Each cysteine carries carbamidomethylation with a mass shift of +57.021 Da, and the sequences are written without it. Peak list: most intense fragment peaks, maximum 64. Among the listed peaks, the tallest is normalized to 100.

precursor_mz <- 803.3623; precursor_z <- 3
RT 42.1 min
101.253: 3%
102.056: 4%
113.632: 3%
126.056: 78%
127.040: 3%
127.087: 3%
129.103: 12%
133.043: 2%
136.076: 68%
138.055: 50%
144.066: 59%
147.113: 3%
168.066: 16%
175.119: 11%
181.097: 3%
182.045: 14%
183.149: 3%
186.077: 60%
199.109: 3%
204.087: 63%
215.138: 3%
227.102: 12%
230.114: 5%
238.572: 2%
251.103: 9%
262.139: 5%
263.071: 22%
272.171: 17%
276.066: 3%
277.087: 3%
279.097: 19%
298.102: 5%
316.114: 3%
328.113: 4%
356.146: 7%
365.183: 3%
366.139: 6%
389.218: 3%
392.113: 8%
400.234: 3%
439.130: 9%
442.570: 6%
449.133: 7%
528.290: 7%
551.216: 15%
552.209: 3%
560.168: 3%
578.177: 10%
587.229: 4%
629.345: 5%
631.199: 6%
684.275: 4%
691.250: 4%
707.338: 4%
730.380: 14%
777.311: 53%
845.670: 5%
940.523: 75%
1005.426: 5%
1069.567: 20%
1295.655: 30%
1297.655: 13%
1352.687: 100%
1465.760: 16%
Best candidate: unknown

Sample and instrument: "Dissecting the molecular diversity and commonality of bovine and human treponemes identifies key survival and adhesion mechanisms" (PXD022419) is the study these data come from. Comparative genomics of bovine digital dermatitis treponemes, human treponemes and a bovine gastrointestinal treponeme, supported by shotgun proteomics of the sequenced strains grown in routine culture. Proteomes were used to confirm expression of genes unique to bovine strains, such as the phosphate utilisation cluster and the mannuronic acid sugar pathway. The sample: organism: Treponema sp. T19; material: cell pellet. For digestion, trypsin was used. MS instrument: Q Exactive.